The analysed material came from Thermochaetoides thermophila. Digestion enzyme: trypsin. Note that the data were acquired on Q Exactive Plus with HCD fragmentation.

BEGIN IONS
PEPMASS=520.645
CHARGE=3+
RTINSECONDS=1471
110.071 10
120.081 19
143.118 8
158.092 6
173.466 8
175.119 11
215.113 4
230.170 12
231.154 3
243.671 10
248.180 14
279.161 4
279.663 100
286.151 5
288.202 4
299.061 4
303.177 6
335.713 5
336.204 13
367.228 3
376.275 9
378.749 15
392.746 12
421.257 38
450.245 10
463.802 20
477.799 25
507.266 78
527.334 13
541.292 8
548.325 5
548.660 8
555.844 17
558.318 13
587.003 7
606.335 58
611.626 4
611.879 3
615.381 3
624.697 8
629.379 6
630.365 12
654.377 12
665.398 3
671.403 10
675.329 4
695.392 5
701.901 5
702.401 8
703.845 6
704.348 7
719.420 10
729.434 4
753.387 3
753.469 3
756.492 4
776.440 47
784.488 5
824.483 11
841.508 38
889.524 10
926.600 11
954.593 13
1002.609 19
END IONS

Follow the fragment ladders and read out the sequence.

Neutral precursor mass: 1558.913 Da, from m/z 520.645 at charge 3+.

y ions: C-terminus first, starting mass water plus a proton (19.018):
y1 175.119: +156.101 = R
y 303.177: +128.058 = a gap that could be Q, or A + G
y 450.245: +147.068 = F
y 507.266: +57.021 = G
y 606.335: +99.069 = V
y 719.420: +113.085 = L/I
y 776.440: +57.020 = G
y 889.524: +113.084 = L/I
y 1002.609: +113.085 = L/I
What remains between the final y ion and the whole peptide (MH+)? 557.31 = a gap, left open

The b-ion series, read from the N-terminus, with a start of 1.007 (one proton):
b 558.318: +557.311 = a gap, left open
b 671.403: +113.085 = L/I
b 784.488: +113.085 = L/I
b 841.508: +57.020 = G
b 954.593: +113.085 = L/I

Together the steps give [gap 557.311]LLGLVGF[gap 128.058]R, with each open stretch written as its mass. Read L as L or I.

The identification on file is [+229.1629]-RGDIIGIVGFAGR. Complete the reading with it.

557.311 Da is [+229.1629]-RGD, whose residues add up to 557.312.
128.058 Da is AG, whose residues add up to 128.059.
Its calculated mass is 1558.915 Da, and the precursor gives 1558.913.

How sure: secure, 99%
Ion assignments:
imm F: 120.08
y1-NH3: 158.09
y1: 175.12
y2-NH3: 215.11
cleaved tag: 230.17
b3++: 279.66
y3-NH3: 286.15
y3: 303.18
b4++: 336.20
b5++: 392.75
b6++: 421.26
y4: 450.25
b7++: 477.80
y5: 507.27
b8++: 527.33
b3-NH3: 541.29
b9++: 555.84
b3: 558.32
y6: 606.34
b10++: 629.38
b4-NH3: 654.38
b4: 671.40
y7: 719.42
a5: 756.49
y8: 776.44
b5: 784.49
b6-NH3: 824.48
b6: 841.51
y9: 889.52
a7: 926.60
b7: 954.59
y10: 1002.61